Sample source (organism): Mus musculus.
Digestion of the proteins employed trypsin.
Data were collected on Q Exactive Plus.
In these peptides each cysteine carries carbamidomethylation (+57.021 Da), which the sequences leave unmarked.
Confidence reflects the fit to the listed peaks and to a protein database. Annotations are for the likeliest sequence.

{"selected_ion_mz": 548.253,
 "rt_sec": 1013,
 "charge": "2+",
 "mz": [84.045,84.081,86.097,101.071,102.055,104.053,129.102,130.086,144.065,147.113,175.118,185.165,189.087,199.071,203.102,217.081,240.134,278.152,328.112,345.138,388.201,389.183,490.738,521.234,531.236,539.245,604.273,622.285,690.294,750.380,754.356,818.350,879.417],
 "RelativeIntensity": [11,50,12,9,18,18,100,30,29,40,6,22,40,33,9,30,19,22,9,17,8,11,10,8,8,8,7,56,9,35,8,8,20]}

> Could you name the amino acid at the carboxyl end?
Lysine, written K.

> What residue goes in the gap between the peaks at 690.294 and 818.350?
Gap: 128.056 | Match: glutamine (Q) | Residue mass: 128.059

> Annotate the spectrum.
147.113 is y1, 278.152 is y2, 521.234 is y4, 622.285 is y5, 750.380 is y6, 879.417 is y7, 490.738 is y8++, 217.081 is b2, 690.294 is b6, 818.350 is b7, 129.102 is y1-H2O, 130.086 is y1-NH3, 388.201 is y3-H2O, 389.183 is y3-NH3, 604.273 is y5-H2O, 199.071 is b2-H2O, 328.112 is b3-H2O, 189.087 is a2, 539.245 is prec-H2O++, 345.138 is internal TDQ, 84.045 is imm E-H2O, 84.081 is imm K-NH3, 101.071 is imm Q, 102.055 is imm E, 104.053 is imm M

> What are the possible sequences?
DTEKTDQMK (99%)